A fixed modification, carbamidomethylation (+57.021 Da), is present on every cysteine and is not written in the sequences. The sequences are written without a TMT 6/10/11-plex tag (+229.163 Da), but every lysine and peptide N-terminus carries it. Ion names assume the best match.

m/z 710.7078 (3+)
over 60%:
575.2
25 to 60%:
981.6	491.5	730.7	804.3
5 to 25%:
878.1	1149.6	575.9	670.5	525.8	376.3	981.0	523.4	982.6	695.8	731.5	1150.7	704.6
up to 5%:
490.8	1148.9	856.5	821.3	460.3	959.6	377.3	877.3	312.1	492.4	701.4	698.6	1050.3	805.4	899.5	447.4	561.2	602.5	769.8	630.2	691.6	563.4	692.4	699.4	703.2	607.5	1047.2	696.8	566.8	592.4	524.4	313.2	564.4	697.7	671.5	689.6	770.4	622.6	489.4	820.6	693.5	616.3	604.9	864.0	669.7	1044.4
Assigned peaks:
575.2 b8^2
981.6 y6
491.5 y6^2
730.7 b11^2
804.3 b12^2
1149.6 b8
670.5 y3
525.8 b7^2
376.3 y1
523.4 y2
982.6 y6 13C
1150.7 b8 13C
377.3 y1 13C
524.4 y2 13C
671.5 y3 13C
Top hit: ESSPEQYVPDVFFK, probability 99%
Modified residues: only the fixed ones
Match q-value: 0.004
Protein: Nuclear protein localization protein 4 homolog (NPLOC4, A0A671XHQ0)
Position in protein: 435-448
Protein's organism: Sparus aurata
Measured neutral mass: 2129.102 Da
Order not fixed by the main ion series: E1-Y7, P9-V11

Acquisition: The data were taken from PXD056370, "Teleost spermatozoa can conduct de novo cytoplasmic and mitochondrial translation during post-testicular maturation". Sample source (organism): Sparus aurata. Protease for the digest: trypsin. Fragmentation type: CID. Fragment tolerance: 0.5 m/z.